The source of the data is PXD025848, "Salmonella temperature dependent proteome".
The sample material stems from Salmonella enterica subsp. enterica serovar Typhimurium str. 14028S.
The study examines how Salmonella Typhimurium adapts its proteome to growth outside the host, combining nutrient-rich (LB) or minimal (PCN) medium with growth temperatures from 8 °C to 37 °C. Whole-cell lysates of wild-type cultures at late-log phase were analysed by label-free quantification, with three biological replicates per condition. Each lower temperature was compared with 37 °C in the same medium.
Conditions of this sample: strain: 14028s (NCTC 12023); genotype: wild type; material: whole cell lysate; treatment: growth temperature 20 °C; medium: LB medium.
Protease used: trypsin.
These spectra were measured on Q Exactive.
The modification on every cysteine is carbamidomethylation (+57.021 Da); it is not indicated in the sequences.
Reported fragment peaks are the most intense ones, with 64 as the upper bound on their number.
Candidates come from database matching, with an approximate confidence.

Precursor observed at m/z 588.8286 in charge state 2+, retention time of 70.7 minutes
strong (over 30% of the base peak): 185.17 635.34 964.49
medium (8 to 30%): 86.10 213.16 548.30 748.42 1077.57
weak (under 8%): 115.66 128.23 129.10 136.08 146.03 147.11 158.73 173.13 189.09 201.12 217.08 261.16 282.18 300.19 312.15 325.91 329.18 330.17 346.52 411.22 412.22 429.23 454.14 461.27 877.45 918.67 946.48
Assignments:
* 147.11 = y1 +K
* 261.16 = y2 +N
* 461.27 = y4 +SL
* 548.30 = y5 +S
* 635.34 = y6 +S
* 748.42 = y7 +I
* 877.45 = y8 +E
* 964.49 = y9 +S
* 1077.57 = y10 +L
* 213.16 = b2 +VL
* 300.19 = b3 +S
* 429.23 = b4 +E
* 129.10 = y1-H2O
* 946.48 = y9-H2O
* 282.18 = b3-H2O
* 411.22 = b4-H2O
* 185.17 = a2
* 173.13 = internal-LS-CO
* 189.09 = internal-SE-CO
* 201.12 = internal-LS
* 217.08 = internal-SE
* 312.15 = internal-LSE-H2O
* 330.17 = internal-LSE
* 86.10 = imm. L/I
Proposed peptide: VLSEISSSLNK
Conf.: near certain, 99%
Alternatives: none in contention
Chemical formula: C50H89N13O19; Calculated mass: 1175.6398 Da; Precursor mass error: +2.4 ppm; Matched intensity: 94%; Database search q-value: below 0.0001; Stretches of unproven order: S8-L9